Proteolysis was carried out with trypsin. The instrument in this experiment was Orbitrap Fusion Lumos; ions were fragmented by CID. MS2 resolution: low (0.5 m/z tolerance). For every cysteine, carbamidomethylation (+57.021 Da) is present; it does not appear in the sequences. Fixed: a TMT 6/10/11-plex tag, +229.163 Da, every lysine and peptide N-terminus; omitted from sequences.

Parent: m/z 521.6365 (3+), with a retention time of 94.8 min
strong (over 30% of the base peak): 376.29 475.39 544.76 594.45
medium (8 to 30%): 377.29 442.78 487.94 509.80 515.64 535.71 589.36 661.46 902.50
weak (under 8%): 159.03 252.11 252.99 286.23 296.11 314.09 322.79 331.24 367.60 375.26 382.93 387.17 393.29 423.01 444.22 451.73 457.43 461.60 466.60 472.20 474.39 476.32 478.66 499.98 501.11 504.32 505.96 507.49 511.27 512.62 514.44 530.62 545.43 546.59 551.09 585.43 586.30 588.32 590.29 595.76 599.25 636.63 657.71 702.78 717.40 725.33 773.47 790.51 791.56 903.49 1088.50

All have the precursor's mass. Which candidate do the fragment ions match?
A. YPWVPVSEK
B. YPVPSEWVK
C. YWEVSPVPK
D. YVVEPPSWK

Choose B, YPVPSEWVK. In terms of matched b and y ions, the counts are 5 for A, 12 for B, 4 for C and 3 for D.

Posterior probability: 0.99
Ions assigned:
ion	m/z
imm(W)	159.03
y3++	331.24
y1	376.29
y1 isotope	377.29
b6-H2O++	442.78
b6++	451.73
y2-H2O	457.43
y2	475.39
y2 isotope	476.32
y6++	487.94
parent-H2O+++	515.64
b7-H2O++	535.71
b7++	544.76
b8-H2O++	585.43
b3	589.36
b3 isotope	590.29
b8++	594.45
y3	661.46
b5	773.47
y4	790.51
y4 isotope	791.56
b6	902.50
b6 isotope	903.49